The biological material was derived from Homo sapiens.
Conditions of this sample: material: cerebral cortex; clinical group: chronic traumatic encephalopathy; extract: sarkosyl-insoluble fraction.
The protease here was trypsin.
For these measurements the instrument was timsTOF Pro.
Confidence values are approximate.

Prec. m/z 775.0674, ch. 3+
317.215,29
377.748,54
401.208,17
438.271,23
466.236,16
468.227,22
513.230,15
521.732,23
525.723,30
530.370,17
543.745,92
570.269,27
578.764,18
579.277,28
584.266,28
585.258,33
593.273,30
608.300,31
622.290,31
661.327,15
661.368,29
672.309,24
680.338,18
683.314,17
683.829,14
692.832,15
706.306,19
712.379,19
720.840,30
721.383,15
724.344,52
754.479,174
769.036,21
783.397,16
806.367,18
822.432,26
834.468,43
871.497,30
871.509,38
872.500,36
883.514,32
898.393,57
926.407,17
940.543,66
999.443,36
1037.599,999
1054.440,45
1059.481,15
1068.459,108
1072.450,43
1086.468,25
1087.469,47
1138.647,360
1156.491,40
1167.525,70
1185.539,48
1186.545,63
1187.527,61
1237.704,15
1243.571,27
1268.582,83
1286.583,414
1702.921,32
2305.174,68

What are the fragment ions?
y10 (1037.599) | b11 (1286.583) | y11 (1138.647) | y7 (754.479) | b9-H2O (1068.459) | b9 2+ (543.745) | b11-H2O (1268.582) | b10-H2O (1167.525) | y9 (940.543) | b10 M+1 (1186.545) | b7 (898.393) | y7 2+ (377.748) | b6 (724.344) | b10 (1185.539) | b8 (999.443) | y8 (883.514) | internal PGEPQV (608.300) | b13 2+ (720.840) | b10 2+ (593.273) | y3 (317.215) | b10-H2O 2+ (584.266) | b9 (1086.468) | internal PQVL (438.271) | b12-H2O 2+ (683.314) | y12 (1237.704)

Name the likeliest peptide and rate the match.
IEGC(+71.04)HIC(+71.04)TSVTPGEPQVLLGK - very strong, 99%

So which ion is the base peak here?
m/z 1037.599 is due to y10, that is, the last 10 residues (PGEPQVLLGK), charge 1+.